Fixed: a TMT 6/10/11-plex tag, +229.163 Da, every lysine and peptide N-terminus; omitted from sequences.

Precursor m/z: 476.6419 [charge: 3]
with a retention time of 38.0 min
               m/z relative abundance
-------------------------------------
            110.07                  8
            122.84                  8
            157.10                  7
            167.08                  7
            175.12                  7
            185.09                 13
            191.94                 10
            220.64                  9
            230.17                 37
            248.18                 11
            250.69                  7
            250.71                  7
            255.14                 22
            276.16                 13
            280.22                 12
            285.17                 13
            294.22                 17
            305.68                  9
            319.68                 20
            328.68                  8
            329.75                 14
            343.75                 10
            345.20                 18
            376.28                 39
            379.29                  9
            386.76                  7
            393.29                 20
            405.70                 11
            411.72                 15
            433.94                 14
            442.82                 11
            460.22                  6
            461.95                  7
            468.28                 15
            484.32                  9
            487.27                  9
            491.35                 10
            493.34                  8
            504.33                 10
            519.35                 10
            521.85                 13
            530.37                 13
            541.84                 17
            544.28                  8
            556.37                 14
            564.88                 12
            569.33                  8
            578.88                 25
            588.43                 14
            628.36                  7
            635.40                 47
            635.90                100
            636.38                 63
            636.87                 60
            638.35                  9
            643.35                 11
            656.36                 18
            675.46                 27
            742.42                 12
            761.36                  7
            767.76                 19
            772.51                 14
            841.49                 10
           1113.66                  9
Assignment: KVVVTGNPR - 99%
Formula: C58[13C]8H116N16[15N]2O16
Calculated mass: 1426.9026 Da
Precursor mass error: +0.9 ppm
Share of listed intensity explained: 20%
Source protein: UDP-N-acetylglucosamine--N-acetylmuramyl-(pentapeptide) pyrophosphoryl-undecaprenol N-acetylglucosamine transferase (murG, A0A7Y7QE10)
Precursor neutral mass: 1426.904 Da
Order taken from the database: none
Annotation: [(175.12, "y1"), (230.17, "intact tag"), (255.14, "y2-NH3"), (294.22, "b1++"), (343.75, "b2++"), (393.29, "b3++"), (442.82, "b4++"), (493.34, "b5++"), (521.85, "b6++"), (544.28, "y5"), (578.88, "b7++"), (643.35, "y6"), (742.42, "y7"), (841.49, "y8")]

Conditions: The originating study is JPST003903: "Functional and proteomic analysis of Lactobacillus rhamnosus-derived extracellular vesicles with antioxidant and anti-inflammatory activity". The sample was prepared from Lacticaseibacillus rhamnosus. Recorded for this sample: strain: BS-Pro-8 (KCTC 15876BP); material: bacterial vesicles (extracellular vesicles and cell-derived vesicles, pooled); method: TMT 6-plex, nano-LC C18, Orbitrap Exploris 480; tmt channels: extracellular vesicles and cell-derived vesicles. The sample was digested using trypsin. The technique used to fragment the peptides was HCD.